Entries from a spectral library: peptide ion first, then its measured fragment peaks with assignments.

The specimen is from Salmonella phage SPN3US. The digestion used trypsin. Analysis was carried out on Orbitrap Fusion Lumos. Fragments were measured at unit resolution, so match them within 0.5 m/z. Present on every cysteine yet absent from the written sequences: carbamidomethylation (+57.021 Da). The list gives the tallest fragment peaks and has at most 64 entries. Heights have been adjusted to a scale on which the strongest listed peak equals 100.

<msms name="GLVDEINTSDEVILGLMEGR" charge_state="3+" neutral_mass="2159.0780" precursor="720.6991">
<mz_array>120.04 129.25 136.17 143.16 159.05 171.14 175.14 183.17 187.11 199.20 200.17 201.14 211.07 215.18 227.19 232.26 235.13 244.19 245.14 270.10 288.23 319.20 334.15 340.22 358.16 361.21 400.35 415.19 432.25 433.20 455.22 456.22 471.28 492.25 514.21 519.23 520.18 522.43 545.32 554.35 601.35 605.27 610.41 627.38 662.35 663.35 666.29 667.32 668.31 702.42 711.80 714.37 765.37 775.38 827.48 880.36 881.35 888.51 940.53 941.53 1009.40 1010.44 1219.55 1272.59</mz_array>
<intensity_array>19 8 20 8 9 11 11 23 10 21 8 10 16 10 11 16 23 11 11 8 18 11 10 16 15 10 8 8 11 9 25 13 9 29 12 27 14 8 9 8 9 18 20 9 100 8 45 24 9 10 12 16 13 53 13 17 13 16 21 10 26 16 13 9</intensity_array>
<ion>"" "" "" "a2" "" "b2" "y1" "" "" "" "" "" "" "" "" "y2" "" "" "" "b3" "" "" "" "" "" "y3" "" "" "" "" "" "" "" "y4" "" "" "" "" "" "" "" "y5" "" "b6" "y6" "y6 M+1" "" "" "" "" "" "" "" "y7" "" "" "" "y8" "" "" "" "" "" "b12"</ion>
</msms>
How sure: 0.99